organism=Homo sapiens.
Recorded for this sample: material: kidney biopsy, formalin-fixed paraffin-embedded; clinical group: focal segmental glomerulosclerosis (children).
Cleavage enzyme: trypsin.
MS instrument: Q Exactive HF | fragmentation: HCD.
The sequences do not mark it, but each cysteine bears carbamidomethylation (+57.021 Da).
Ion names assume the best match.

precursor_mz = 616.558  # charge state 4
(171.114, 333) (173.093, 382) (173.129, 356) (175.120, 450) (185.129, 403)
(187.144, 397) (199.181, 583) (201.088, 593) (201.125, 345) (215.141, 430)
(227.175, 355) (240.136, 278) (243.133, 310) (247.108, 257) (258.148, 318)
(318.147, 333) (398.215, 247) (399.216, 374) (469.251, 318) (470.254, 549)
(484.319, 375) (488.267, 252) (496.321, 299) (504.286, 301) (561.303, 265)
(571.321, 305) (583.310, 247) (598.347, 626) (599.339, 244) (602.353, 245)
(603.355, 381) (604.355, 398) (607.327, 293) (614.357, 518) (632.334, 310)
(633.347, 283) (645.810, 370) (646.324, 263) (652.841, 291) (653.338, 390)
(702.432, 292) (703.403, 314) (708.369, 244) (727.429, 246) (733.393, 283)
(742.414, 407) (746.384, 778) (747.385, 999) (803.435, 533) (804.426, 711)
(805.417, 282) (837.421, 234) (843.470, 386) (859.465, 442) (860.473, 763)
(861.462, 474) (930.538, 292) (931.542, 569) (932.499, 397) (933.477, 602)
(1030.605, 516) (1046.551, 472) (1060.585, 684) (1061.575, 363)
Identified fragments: 861.46 (y7) | 645.81 (y11(2+)) | 496.32 (b5) | 171.11 (a2)
Assignment: TPALIVYGDQDPM[Oxidation]GQTSFEHLK
Reliability: 0.60
Precursor neutral mass: 2462.203 Da